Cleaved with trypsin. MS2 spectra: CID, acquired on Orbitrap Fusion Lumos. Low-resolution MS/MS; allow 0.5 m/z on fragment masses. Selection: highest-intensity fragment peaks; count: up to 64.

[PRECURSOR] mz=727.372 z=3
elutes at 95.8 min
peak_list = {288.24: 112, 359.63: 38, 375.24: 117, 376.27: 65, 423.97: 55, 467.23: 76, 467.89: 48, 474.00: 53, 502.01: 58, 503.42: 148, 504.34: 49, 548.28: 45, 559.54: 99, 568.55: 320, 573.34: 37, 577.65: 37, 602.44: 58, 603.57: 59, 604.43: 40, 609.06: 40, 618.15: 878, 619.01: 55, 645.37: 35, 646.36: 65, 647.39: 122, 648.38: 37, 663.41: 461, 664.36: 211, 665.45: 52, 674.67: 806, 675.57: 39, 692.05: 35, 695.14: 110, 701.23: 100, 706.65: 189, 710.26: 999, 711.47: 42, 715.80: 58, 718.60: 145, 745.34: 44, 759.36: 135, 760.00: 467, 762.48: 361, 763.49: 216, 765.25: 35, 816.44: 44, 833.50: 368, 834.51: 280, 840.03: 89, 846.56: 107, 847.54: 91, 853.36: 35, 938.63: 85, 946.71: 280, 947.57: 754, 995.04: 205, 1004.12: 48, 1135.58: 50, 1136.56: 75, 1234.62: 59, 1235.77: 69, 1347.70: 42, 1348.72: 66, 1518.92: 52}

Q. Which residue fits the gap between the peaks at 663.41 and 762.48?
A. That is a gap of 99.07, so it matches valine (V) (residue mass 99.07).

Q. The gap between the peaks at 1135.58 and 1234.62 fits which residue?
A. The gap amounts to 99.04; the matching residue is valine (V) at residue mass 99.07.

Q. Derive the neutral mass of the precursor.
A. That works out to 2179.094 Da: (m/z − 1.00728) × 3.

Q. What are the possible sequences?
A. (tmt)-GNM(ox)VAQSSDVIAVC(cam)QSLR, almost certain

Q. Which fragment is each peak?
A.
- y2, 288.24
- y3, 375.24
- y8^2, 474.00
- y4, 503.42
- y4 iso1, 504.34
- b3, 548.28
- b9-18^2, 559.54
- b9^2, 568.55
- b10-18^2, 609.06
- b10^2, 618.15
- y5-18, 645.37
- y5-17, 646.36
- b4, 647.39
- b4 iso1, 648.38
- y5, 663.41
- y5 iso1, 664.36
- b11^2, 674.67
- b12-18^2, 701.23
- b12^2, 710.26
- b5, 718.60
- b13^2, 759.36
- y6, 762.48
- y6 iso1, 763.49
- y7-17, 816.44
- y7, 833.50
- b6, 846.56
- y8, 946.71
- b9, 1135.58
- b10, 1234.62
- b11, 1347.70

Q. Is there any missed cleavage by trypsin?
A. Missed sites: 0.

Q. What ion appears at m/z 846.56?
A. That's b6 at m/z 846.56, in other words the first 6 residues (GNMVAQ), charge 1+.